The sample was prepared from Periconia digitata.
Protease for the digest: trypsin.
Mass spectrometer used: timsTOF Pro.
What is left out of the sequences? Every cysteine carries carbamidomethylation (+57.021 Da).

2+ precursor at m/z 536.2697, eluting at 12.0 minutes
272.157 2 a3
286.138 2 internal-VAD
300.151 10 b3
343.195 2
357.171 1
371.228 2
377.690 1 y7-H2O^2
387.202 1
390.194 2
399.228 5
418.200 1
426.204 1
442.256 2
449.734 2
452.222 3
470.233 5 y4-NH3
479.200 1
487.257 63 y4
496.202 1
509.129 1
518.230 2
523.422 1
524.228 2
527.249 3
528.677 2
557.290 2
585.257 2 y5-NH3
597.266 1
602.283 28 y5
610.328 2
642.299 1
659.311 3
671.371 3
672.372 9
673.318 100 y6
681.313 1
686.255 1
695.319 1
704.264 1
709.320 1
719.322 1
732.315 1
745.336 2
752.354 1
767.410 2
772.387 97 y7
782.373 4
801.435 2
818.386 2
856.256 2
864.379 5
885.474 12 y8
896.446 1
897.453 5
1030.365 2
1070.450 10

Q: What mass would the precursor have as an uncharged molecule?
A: It is 1070.525 Da, since (m/z − 1.00728) × 2 gives that value.

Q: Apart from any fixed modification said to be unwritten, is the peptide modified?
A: None to report.

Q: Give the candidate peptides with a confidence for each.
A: GEIVADPNTR (99%)

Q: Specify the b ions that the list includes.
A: b3.

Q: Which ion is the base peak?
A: m/z 673.318: y6, the last 6 residues (ADPNTR), charge 1+.

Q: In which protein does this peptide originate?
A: DUF21-domain-containing protein (PDIGIT_LOCUS4987, A0A9W4XHC2), residues 500 to 509.

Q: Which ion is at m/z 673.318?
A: Ion: y6. m/z: 673.318. Corresponds to the last 6 residues (ADPNTR), charge 1+.